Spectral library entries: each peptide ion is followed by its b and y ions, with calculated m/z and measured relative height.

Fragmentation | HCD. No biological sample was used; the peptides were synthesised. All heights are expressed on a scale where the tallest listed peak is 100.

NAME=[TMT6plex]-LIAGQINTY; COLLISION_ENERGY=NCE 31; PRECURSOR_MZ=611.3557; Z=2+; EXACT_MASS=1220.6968
|| m/z (Th) || int || assignment ||
|| 182.08 || 7 || y(1)+ ||
|| 283.13 || 12 || y(2)+ ||
|| 343.25 || 5 || b(1)+ ||
|| 397.17 || 2 || y(3)+ ||
|| 456.34 || 13 || b(2)+ ||
|| 527.38 || 19 || b(3)+ ||
|| 584.40 || 17 || b(4)+ ||
|| 712.46 || 100 || b(5)+ ||
|| 825.54 || 44 || b(6)+ ||
|| 939.58 || 27 || b(7)+ ||
//

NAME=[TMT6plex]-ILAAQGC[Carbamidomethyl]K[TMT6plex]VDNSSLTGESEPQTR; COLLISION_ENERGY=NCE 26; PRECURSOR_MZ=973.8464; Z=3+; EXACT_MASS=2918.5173
|| m/z (Th) || int || assignment ||
|| 343.25 || 25 || b(1)+ ||
|| 456.34 || 17 || b(2)+ ||
|| 501.28 || 42 || y(4)+ ||
|| 527.38 || 8 || b(3)+ ||
|| 700.43 || 25 || b(9)++ ||
|| 717.35 || 17 || y(6)+ ||
|| 726.47 || 17 || b(5)+ ||
|| 757.94 || 100 || b(10)++ ||
|| 814.96 || 8 || b(11)++ ||
|| 858.48 || 8 || b(12)++ ||
|| 902.00 || 8 || b(13)++ ||
|| 958.54 || 17 || b(14)++ ||
|| 1004.46 || 8 || y(9)+ ||
|| 1009.06 || 8 || b(15)++ ||
|| 1097.53 || 17 || y(18)++ ||
|| 1102.09 || 25 || b(17)++ ||
|| 1161.56 || 8 || y(19)++ ||
|| 1197.08 || 17 || y(20)++ ||
|| 1210.13 || 50 || b(19)++ ||
|| 1232.60 || 17 || y(21)++ ||
|| 1289.14 || 33 || y(22)++ ||
|| 1373.21 || 8 || b(22)++ ||
|| 1405.66 || 33 || y(13)+ ||
|| 1520.68 || 8 || y(14)+ ||
//

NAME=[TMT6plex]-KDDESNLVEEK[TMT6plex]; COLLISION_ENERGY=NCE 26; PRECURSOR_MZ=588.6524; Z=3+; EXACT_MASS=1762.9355
|| m/z (Th) || int || assignment ||
|| 359.18 || 2 || b(4)++ ||
|| 367.22 || 1 || y(4)++ ||
|| 376.28 || 8 || y(1)+ ||
|| 402.70 || 1 || b(5)++ ||
|| 459.72 || 6 || b(6)++ ||
|| 473.29 || 1 || b(2)+ ||
|| 505.32 || 12 || y(2)+ ||
|| 516.26 || 17 || b(7)++ ||
|| 565.80 || 2 || b(8)++ ||
|| 588.32 || 100 || b(3)+ ||
|| 588.82 || 40 || y(8)++ ||
|| 634.36 || 33 || y(3)+ ||
|| 717.36 || 4 || b(4)+ ||
|| 733.43 || 16 || y(4)+ ||
|| 804.39 || 3 || b(5)+ ||
|| 846.51 || 1 || y(5)+ ||
|| 918.44 || 9 || b(6)+ ||
|| 1031.52 || 5 || b(7)+ ||
//

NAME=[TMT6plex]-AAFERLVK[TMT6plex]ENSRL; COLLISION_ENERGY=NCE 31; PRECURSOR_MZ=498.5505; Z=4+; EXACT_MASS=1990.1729
|| m/z (Th) || int || assignment ||
|| 372.24 || 40 || b(2)+ ||
|| 402.73 || 40 || b(5)++ ||
|| 448.62 || 100 || y(9)+++ ||
|| 458.63 || 20 || b(8)+++ ||
|| 488.29 || 80 || y(6)++ ||
|| 489.28 || 20 || y(4)+ ||
|| 501.64 || 60 || b(9)+++ ||
|| 519.31 || 60 || b(3)+ ||
|| 537.83 || 80 || y(7)++ ||
|| 539.66 || 40 || b(10)+++ ||
|| 568.67 || 40 || b(11)+++ ||
|| 594.37 || 80 || y(8)++ ||
|| 648.36 || 40 || b(4)+ ||
//

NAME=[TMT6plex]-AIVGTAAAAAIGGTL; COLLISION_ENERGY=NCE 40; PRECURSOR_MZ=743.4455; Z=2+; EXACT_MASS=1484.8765
|| m/z (Th) || int || assignment ||
|| 132.10 || 16 || y(1)+ ||
|| 233.15 || 12 || y(2)+ ||
|| 301.21 || 30 || b(1)+ ||
|| 414.29 || 50 || b(2)+ ||
|| 513.36 || 32 || b(3)+ ||
|| 570.38 || 24 || b(4)+ ||
|| 671.43 || 58 || b(5)+ ||
|| 742.47 || 100 || b(6)+ ||
|| 813.50 || 86 || b(7)+ ||
|| 884.54 || 58 || b(8)+ ||
|| 955.58 || 42 || b(9)+ ||
|| 1026.61 || 22 || b(10)+ ||
//

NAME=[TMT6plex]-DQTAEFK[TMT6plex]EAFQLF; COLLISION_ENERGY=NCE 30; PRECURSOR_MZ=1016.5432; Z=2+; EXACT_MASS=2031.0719
|| m/z (Th) || int || assignment ||
|| 166.09 || 2 || y(1)+ ||
|| 279.17 || 1 || y(2)+ ||
|| 345.20 || 17 || b(1)+ ||
|| 407.23 || 1 || y(3)+ ||
|| 473.26 || 7 || b(2)+ ||
|| 574.30 || 6 || b(3)+ ||
|| 639.86 || 10 || b(7)++ ||
|| 645.34 || 5 || b(4)+ ||
|| 704.38 || 26 || b(8)++ ||
|| 739.90 || 28 || b(9)++ ||
|| 774.38 || 9 || b(5)+ ||
|| 813.43 || 37 || b(10)++ ||
|| 877.46 || 100 || b(11)++ ||
|| 921.45 || 4 || b(6)+ ||
|| 934.00 || 80 || b(12)++ ||
|| 1111.63 || 3 || y(7)+ ||
|| 1258.70 || 5 || y(8)+ ||
|| 1278.71 || 2 || b(7)+ ||
|| 1387.75 || 2 || y(9)+ ||
|| 1407.75 || 1 || b(8)+ ||
|| 1458.78 || 2 || y(10)+ ||
|| 1478.79 || 2 || b(9)+ ||
|| 1559.83 || 1 || y(11)+ ||
|| 1625.86 || 1 || b(10)+ ||
|| 1687.89 || 2 || y(12)+ ||
//

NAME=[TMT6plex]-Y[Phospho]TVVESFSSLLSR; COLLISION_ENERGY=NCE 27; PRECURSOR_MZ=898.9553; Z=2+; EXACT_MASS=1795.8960
|| m/z (Th) || int || assignment ||
|| 175.12 || 82 || y(1)+ ||
|| 262.15 || 39 || y(2)+ ||
|| 375.24 || 20 || y(3)+ ||
|| 473.20 || 59 || b(1)+ ||
|| 574.25 || 30 || b(2)+ ||
|| 575.35 || 23 || y(5)+ ||
|| 662.38 || 30 || y(6)+ ||
|| 673.32 || 36 || b(3)+ ||
|| 772.38 || 100 || b(4)+ ||
|| 809.45 || 20 || y(7)+ ||
|| 896.48 || 70 || y(8)+ ||
|| 901.43 || 95 || b(5)+ ||
|| 1025.53 || 61 || y(9)+ ||
|| 1124.59 || 46 || y(10)+ ||
|| 1324.71 || 36 || y(12)+ ||
//